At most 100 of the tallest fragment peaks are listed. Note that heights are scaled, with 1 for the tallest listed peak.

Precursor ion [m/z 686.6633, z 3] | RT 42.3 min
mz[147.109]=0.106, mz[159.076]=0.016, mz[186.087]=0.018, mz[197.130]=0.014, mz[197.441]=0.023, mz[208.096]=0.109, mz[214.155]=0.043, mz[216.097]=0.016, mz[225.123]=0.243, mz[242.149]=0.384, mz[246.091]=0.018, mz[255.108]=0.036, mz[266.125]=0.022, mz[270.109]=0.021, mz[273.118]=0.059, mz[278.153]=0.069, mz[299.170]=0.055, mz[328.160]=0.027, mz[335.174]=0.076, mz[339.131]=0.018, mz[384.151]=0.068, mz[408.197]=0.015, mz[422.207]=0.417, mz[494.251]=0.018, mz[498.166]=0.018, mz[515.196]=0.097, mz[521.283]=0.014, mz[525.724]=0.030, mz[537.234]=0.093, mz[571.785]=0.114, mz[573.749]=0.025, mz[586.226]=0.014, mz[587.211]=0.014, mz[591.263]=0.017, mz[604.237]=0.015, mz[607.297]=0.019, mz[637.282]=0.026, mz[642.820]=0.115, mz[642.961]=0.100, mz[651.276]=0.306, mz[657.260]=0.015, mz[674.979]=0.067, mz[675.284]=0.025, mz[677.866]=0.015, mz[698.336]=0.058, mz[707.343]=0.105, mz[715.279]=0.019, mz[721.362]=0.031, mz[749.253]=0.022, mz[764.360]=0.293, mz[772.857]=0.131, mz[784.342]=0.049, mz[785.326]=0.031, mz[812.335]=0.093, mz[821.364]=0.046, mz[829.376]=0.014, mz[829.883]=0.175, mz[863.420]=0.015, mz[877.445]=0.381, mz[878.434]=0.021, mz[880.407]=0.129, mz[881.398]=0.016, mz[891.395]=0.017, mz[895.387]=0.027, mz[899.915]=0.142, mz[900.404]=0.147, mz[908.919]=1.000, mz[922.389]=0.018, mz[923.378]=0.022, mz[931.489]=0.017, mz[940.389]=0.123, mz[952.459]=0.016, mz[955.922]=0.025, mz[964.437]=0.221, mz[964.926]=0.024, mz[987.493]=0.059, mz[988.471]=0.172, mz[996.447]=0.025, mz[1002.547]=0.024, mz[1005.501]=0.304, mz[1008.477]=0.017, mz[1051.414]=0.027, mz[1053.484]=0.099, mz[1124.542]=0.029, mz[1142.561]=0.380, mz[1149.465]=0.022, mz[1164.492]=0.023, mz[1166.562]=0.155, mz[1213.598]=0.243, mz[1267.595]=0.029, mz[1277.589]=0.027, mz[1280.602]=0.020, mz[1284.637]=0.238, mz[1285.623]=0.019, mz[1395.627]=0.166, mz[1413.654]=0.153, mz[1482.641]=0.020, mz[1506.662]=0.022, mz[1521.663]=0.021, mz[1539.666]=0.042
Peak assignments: 278.153 = y2 +MK, 335.174 = y3 +G, 422.207 = y4 +S, 537.234 = y5 +D, 651.276 = y6 +N, 764.360 = y7 +I, 877.445 = y8 +L, 1005.501 = y9 +Q, 1142.561 = y10 +H, 571.785 = y10++, 1213.598 = y11 +A, 607.297 = y11++, 1284.637 = y12 +A, 642.820 = y12++, 707.343 = y13++ +E, 772.857 = y14++ +M, 829.883 = y15++ +N, 880.407 = y16++ +T, 908.919 = y17++ +G, 242.149 = b2 +LQ, 299.170 = b3 +G, 1053.484 = b10, 987.493 = y9-H2O, 988.471 = y9-NH3, 494.251 = y9-H2O++, 1124.542 = y10-H2O, 698.336 = y13-H2O++, 821.364 = y15-NH3++, 899.915 = y17-H2O++, 900.404 = y17-NH3++, 964.437 = y18-NH3++, 225.123 = b2-NH3, 1277.589 = b12-NH3, 214.155 = a2, 159.076 = int. GT, 186.087 = int. QG, 216.097 = int. TN, 246.091 = int. NM, 255.108 = int. GTN-H2O, 266.125 = int. HQ, 273.118 = int. GTN, 408.197 = int. AAHQ
Peptide call: LQGTNMEAAHQLINDSGMK [99%]
Mods: none; Elemental formula: C84H140N26O30S2; Error: +0.5 ppm; Matched intensity: 74%; Bonds covered: 16 of 18; Protein: Succinate--CoA ligase [ADP-forming] subunit beta, mitochondrial (SMACR_00014, A0A8S8ZFW9); Organism: Sordaria macrospora

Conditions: The sample derives from Sordaria macrospora. Protease: trypsin.